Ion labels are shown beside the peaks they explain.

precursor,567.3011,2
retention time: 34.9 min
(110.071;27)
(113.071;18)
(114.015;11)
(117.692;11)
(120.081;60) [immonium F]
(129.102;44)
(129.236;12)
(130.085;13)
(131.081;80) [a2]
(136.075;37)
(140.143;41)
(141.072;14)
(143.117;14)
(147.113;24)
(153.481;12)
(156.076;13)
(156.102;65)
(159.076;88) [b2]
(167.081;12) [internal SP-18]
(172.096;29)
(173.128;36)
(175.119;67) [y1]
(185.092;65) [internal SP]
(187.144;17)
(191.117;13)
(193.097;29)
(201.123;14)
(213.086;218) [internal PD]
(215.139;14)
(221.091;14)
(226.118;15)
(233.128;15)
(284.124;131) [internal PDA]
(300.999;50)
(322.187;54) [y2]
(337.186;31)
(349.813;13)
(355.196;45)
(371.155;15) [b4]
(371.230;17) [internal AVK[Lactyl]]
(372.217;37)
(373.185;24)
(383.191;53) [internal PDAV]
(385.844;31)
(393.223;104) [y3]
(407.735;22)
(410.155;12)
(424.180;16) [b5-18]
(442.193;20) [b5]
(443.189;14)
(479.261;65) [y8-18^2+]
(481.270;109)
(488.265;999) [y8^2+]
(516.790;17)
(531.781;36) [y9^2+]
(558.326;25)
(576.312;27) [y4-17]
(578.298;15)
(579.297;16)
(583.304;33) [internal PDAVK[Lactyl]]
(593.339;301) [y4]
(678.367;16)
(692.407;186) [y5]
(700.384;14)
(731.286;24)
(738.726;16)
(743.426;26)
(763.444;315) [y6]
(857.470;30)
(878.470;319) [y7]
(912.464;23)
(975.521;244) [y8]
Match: ASPDAVK[Lactyl]AFR (90%)
Formula: C50H80N14O16
Monoisotopic mass: 1132.5877 Da
Source protein: Phosphoglycerate kinase (LOC113211422, A0A6J1T4L8)
Location: 140-149

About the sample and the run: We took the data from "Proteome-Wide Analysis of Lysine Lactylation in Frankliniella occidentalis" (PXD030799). Species: Frankliniella sp. BIOUG14947-G11. Recorded for this sample: material: whole insect; extract: anti-lactyllysine immunoaffinity enrichment. The proteins were cleaved with trypsin. Instrument: Q Exactive HF; fragmentation: HCD.